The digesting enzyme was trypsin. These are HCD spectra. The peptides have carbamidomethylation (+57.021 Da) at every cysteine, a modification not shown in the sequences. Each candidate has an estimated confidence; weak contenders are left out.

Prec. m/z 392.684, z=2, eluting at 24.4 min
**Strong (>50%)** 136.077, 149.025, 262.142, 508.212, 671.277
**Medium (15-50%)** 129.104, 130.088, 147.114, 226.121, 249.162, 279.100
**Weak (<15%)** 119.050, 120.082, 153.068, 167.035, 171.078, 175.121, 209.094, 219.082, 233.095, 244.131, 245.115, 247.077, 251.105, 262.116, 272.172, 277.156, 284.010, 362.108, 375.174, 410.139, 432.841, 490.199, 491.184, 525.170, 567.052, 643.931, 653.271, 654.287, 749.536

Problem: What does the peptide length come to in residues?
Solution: Number of residues: 6.

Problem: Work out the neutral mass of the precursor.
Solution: In daltons, 783.353, from (m/z − 1.00728) × 2.

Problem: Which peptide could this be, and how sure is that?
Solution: IYDMDK 95%

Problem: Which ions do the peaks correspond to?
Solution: 136.077 (imm(Y)) | 671.277 (y5) | 508.212 (y4) | 262.142 (y2) | 249.162 (a2) | 147.114 (y1) | 129.104 (y1-H2O) | 279.100 (int(YD)) | 130.088 (y1-NH3) | 219.082 (int(DM-CO)) | 247.077 (int(DM)) | 525.170 (int(YDMD)) | 244.131 (y2-H2O) | 362.108 (int(DMD)) | 653.271 (y5-H2O) | 491.184 (y4-NH3) | 251.105 (int(YD-CO)) | 490.199 (y4-H2O) | 375.174 (y3-H2O) | 277.156 (b2) | 245.115 (y2-NH3) | 410.139 (int(YDM))